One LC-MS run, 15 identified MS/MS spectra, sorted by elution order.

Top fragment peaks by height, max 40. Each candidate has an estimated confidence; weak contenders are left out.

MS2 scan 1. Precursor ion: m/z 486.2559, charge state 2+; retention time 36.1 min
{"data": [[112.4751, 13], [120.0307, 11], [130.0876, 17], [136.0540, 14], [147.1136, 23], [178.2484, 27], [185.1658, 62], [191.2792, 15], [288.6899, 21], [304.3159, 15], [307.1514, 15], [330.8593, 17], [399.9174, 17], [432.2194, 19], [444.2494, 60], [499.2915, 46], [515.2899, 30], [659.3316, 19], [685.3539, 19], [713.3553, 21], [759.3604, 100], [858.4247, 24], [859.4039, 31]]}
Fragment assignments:
130.0876: y1-NH3
147.1136: y1
185.1658: a2
444.2494: y4
515.2899: y5
759.3604: y7
858.4247: y8
Top candidate: IVDEAPAEK - 0.99
Error: +0.1 ppm
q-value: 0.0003

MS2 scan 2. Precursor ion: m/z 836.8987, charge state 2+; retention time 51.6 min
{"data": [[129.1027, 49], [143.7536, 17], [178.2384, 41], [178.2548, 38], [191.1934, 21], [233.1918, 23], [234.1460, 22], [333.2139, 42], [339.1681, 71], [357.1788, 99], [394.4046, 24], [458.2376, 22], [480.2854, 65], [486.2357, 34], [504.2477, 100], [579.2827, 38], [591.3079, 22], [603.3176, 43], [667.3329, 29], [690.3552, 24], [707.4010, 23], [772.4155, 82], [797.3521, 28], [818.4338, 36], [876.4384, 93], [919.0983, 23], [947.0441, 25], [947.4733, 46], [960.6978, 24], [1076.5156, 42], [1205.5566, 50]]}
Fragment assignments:
129.1027: y1-H2O
579.2827: b5-H2O
667.3329: y12++
876.4384: y8
947.4733: y9
1076.5156: y10
1205.5566: y11
Top candidate: (pyro)-QEVKEEAPETTTEAK - 0.90
Error: -0.6 ppm
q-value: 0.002

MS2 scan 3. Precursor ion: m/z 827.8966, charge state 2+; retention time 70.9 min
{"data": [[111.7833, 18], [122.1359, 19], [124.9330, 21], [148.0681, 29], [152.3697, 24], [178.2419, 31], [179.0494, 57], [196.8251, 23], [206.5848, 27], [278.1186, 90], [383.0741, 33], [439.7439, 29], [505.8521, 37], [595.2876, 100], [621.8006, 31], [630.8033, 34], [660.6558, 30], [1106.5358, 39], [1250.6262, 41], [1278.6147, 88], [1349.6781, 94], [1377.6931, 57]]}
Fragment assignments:
179.0494: y1
278.1186: y2
595.2876: b11-H2O++
630.8033: b12-H2O++
1106.5358: b10
1250.6262: a12
1278.6147: b12
1377.6931: b13
Top candidate: RPSFSSQTSQTAVVC(cam) - 0.90
Error: +0.3 ppm
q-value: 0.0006

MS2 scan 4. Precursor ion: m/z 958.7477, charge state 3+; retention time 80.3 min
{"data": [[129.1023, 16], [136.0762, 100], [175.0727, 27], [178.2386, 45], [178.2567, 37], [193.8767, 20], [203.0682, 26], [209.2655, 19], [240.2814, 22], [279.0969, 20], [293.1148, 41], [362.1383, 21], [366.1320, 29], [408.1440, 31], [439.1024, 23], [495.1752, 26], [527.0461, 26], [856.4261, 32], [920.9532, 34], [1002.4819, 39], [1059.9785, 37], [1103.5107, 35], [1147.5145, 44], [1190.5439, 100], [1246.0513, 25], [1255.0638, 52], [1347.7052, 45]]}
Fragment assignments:
129.1023: y1-H2O
136.0762: imm(Y)
175.0727: a2
203.0682: b2
279.0969: DY internal
293.1148: YE internal
366.1320: b3
408.1440: DYE internal
495.1752: b4
856.4261: y14++
920.9532: y15++
1002.4819: y16++
1103.5107: y18++
1190.5439: y20++
1246.0513: y21-H2O++
1255.0638: y21++
1347.7052: y11
Top candidate: SDYESSSDYESNYDEKETEKELVK - 0.90
Error: -1.3 ppm
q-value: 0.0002

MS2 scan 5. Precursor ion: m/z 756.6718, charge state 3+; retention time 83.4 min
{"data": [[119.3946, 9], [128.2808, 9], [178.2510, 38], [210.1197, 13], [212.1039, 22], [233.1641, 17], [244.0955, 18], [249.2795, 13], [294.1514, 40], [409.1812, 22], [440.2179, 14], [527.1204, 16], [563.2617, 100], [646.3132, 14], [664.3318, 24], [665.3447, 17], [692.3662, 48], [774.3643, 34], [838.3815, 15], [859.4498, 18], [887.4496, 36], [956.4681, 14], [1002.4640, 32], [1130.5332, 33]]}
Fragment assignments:
212.1039: PN internal
244.0955: DQ internal
294.1514: y2
409.1812: y3
440.2179: PNID internal
563.2617: b4
646.3132: y6-H2O
664.3318: y6
774.3643: b6
838.3815: b14++
859.4498: a7
887.4496: b7
1002.4640: b8
1130.5332: b9
Top candidate: DRYQPNIDQC(cam)DAQAAIDM(ox)K - 0.90
Error: -0.5 ppm
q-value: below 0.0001

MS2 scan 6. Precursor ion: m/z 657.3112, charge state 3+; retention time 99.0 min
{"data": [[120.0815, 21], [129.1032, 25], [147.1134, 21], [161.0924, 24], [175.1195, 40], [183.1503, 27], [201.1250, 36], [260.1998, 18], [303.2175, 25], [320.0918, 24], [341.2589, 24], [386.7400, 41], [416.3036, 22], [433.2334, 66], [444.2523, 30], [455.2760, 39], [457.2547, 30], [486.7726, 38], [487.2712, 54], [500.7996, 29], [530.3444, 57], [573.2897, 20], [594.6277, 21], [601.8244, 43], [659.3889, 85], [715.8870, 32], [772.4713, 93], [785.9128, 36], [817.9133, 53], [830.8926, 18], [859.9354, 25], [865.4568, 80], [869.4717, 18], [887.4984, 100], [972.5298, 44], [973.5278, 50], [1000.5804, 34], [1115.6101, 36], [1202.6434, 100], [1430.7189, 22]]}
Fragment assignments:
161.0924: a2
175.1195: y1
201.1250: IS internal
303.2175: y2
320.0918: GM(ox)D internal
386.7400: y6++
416.3036: y3
444.2523: y7++
500.7996: y8++
530.3444: y4
601.8244: y10++
659.3889: y5
715.8870: y12++
772.4713: y6
785.9128: y14-CH4SO++
817.9133: y14++
887.4984: y7
1000.5804: y8
1115.6101: y9
1202.6434: y10
Top candidate: TSM(ox)GM(ox)DISDLDLENIKR - 0.99
Error: -0.7 ppm
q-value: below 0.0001

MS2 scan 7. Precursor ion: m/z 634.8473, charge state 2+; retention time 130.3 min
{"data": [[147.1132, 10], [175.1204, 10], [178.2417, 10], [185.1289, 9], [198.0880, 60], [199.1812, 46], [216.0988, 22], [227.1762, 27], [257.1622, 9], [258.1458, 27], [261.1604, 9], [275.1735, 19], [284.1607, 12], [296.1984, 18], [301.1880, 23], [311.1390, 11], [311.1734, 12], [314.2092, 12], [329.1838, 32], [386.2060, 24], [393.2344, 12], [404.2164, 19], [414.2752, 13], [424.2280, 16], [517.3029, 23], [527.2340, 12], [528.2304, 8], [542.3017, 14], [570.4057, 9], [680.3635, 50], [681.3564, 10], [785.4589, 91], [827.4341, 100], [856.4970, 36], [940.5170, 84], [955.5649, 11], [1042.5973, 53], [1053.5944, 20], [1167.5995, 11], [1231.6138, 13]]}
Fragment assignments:
147.1132: y1
185.1289: AL internal
198.0880: b3-H2O
199.1812: LL-CO internal
216.0988: b3
227.1762: LL internal
257.1622: y2-H2O
258.1458: y2-NH3
261.1604: LF internal
275.1735: y2
301.1880: a4
311.1390: FY internal
311.1734: b4-H2O
329.1838: b4
386.2060: y3-H2O
404.2164: y3
424.2280: LFY internal
517.3029: y4
680.3635: y5
827.4341: y6
940.5170: y7
1053.5944: y8
Top candidate: GSALLFYLEQK - 0.99
Error: -0.9 ppm
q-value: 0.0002

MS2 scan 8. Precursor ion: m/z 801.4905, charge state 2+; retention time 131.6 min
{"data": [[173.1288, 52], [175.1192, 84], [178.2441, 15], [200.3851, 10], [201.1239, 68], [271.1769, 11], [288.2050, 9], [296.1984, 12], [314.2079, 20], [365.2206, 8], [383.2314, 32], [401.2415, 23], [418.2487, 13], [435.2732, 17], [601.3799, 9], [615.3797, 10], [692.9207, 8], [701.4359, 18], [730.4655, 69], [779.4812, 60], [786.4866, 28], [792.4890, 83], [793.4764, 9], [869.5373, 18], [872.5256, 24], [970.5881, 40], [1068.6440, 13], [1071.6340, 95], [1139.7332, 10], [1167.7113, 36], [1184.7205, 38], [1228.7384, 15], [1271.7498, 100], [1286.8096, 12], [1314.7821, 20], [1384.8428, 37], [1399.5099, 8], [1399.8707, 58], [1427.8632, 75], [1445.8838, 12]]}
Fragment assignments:
173.1288: a2
175.1192: y1
201.1239: b2
271.1769: y2-NH3
288.2050: y2
296.1984: b3-H2O
314.2079: b3
383.2314: b4-H2O
401.2415: b4
418.2487: y3-NH3
435.2732: y3
601.3799: y10++
615.3797: b6
692.9207: y12-NH3++
701.4359: y12++
730.4655: y6
792.4890: prec-H2O++
869.5373: y7-NH3
872.5256: b8
970.5881: y8-NH3
1068.6440: b10
1071.6340: y9-NH3
1167.7113: b11
1184.7205: y10-NH3
1271.7498: y11-NH3
1314.7821: b12
1384.8428: y12-NH3
1399.8707: a13
1427.8632: b13
Top candidate: SIISLTTRPVVFLR - 0.99
Error: -0.0 ppm
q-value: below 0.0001

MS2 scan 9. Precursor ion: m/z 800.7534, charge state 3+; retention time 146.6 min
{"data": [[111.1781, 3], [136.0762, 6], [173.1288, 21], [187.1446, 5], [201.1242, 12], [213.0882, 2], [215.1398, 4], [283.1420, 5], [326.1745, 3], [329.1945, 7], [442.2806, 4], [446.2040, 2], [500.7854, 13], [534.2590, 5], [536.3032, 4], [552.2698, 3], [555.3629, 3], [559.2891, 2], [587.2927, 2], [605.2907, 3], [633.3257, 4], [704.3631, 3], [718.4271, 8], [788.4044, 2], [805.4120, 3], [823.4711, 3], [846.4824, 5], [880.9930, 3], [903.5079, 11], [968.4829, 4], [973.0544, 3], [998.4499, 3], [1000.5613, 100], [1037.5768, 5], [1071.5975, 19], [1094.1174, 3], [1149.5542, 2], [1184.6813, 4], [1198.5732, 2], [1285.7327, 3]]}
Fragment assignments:
136.0762: imm(Y)
173.1288: a2
187.1446: TL-CO internal
201.1242: b2
215.1398: TL internal
283.1420: PGQ internal
329.1945: y3
442.2806: y4
446.2040: PGQY internal
500.7854: y9++
534.2590: b5-H2O
536.3032: y10++
552.2698: b5
555.3629: y5
559.2891: PGQYL internal
633.3257: b6-H2O
704.3631: b7-H2O
718.4271: y6
805.4120: b8-H2O
846.4824: y7
903.5079: y8
968.4829: b9-H2O
1000.5613: y9
1071.5975: y10
1184.6813: y11
1198.5732: b11-H2O
1285.7327: y12
Top candidate: TVTSYVATYETLAPGQYLLGPR - 0.99
Error: +0.5 ppm
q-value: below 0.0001

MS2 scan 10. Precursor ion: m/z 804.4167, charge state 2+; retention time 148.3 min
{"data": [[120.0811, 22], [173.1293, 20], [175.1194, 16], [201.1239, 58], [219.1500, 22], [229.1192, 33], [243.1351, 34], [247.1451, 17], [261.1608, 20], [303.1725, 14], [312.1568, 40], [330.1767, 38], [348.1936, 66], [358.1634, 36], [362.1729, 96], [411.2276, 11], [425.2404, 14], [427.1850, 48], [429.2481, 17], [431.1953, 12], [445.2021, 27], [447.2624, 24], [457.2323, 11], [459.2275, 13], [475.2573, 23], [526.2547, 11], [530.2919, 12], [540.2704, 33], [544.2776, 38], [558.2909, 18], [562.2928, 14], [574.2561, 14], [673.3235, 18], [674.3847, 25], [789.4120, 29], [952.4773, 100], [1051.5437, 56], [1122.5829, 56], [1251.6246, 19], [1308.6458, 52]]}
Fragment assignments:
175.1194: y1
674.3847: y6
789.4120: y7
952.4773: y8
1051.5437: y9
1122.5829: y10
1251.6246: y11
1308.6458: y12
Top candidate: VSLGEAVYDTIVADR - 0.99
Error: -0.9 ppm
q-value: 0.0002

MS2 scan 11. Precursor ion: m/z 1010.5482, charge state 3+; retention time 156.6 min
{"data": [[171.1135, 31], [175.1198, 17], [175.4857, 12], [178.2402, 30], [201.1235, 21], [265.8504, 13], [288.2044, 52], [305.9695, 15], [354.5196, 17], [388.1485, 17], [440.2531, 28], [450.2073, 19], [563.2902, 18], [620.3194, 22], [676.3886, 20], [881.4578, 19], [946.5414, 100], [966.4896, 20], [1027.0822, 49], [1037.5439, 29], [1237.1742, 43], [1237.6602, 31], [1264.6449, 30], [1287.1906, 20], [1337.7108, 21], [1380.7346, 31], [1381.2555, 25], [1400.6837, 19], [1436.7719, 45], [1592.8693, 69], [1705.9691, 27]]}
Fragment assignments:
171.1135: b2
175.1198: y1
201.1235: VT internal
288.2044: y2
440.2531: b5-H2O
1027.0822: y19++
1237.1742: y23++
1380.7346: y26++
1436.7719: y13
1592.8693: y15
1705.9691: y16
Top candidate: VAVTSVAFSDPLHIGVGTSTGQILIYDLR - 0.90
Error: -0.2 ppm
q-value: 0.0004

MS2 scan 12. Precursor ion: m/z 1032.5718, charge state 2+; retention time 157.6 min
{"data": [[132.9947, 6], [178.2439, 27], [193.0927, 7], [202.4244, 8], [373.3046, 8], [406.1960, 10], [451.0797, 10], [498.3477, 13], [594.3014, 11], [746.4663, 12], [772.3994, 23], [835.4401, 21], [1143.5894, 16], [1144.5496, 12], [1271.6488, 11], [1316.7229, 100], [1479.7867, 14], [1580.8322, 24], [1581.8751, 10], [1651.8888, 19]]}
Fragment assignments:
498.3477: y4
746.4663: y6
1316.7229: y12
1479.7867: y13
1580.8322: y14
1651.8888: y15
Top candidate: VSLLATYPSASLDFTPILR - 0.90
Error: -0.6 ppm
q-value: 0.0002

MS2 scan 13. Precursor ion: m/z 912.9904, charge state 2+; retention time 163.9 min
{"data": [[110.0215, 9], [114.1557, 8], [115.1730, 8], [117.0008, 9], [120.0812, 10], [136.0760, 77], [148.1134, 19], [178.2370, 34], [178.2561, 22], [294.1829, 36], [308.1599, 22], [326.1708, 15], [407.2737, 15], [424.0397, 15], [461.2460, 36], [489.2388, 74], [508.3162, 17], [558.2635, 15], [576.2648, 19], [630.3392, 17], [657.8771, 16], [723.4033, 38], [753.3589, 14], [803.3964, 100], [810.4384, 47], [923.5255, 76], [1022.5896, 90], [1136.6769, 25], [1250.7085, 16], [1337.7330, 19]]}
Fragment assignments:
120.0812: imm(F)
136.0760: imm(Y)
294.1829: y2
308.1599: b3-H2O
326.1708: b3
489.2388: b4
508.3162: y4
558.2635: b5-H2O
576.2648: b5
723.4033: y7
803.3964: b7
810.4384: y8
923.5255: y9
1022.5896: y10
Top candidate: (pyro)-QTLYSNIVLSGGTTLFK - 0.99
Error: -0.4 ppm
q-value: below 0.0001

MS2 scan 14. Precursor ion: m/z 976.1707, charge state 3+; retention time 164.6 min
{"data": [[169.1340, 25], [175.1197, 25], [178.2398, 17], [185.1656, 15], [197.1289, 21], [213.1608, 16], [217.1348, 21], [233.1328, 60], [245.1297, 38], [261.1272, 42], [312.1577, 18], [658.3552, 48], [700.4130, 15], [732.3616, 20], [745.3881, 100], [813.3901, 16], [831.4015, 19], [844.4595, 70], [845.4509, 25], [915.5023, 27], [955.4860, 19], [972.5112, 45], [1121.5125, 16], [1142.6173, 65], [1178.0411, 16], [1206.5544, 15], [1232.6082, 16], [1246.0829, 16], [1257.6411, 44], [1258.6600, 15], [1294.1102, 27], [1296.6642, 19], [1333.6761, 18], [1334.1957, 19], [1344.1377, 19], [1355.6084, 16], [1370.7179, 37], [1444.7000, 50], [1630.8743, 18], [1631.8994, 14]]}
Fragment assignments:
175.1197: y1
197.1289: b2-CH4SO
233.1328: a2
261.1272: b2
658.3552: y6
745.3881: y7
844.4595: y8
955.4860: y9-NH3
972.5112: y9
1142.6173: y11
1257.6411: y12
1333.6761: y25++
1370.7179: y13
1630.8743: y15
Top candidate: M(ox)LTEAAEGLIHNFILDGLQVSPSGLER - 0.90
Error: -0.1 ppm
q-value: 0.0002

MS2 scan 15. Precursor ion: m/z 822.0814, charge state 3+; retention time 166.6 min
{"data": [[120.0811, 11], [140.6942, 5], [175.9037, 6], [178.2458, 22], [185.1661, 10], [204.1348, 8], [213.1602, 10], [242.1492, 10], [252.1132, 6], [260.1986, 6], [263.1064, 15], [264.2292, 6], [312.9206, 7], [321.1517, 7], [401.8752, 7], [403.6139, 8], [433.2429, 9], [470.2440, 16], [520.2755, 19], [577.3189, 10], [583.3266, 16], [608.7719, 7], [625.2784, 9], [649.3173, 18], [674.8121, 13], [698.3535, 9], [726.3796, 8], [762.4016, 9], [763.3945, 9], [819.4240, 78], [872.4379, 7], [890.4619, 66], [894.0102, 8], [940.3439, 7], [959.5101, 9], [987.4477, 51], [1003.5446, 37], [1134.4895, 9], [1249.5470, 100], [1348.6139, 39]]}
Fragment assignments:
120.0811: imm(F)
185.1661: VI-CO internal
204.1348: y2
213.1602: VI internal
242.1492: IAG internal
433.2429: y4
470.2440: b4
520.2755: y5
583.3266: b5
649.3173: y6
698.3535: b6
762.4016: y7
819.4240: y8
890.4619: y9
987.4477: b9
1003.5446: y10
1249.5470: b11
1348.6139: b12
Top candidate: IPVC(cam)IDSSDFDVIIAGLESTQGK - 0.98
Error: +0.8 ppm
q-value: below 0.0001

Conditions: The sample was prepared from Caenorhabditis elegans. Proteins were proteolysed with trypsin. Mass spectrometer Orbitrap Fusion Lumos, fragmentation HCD.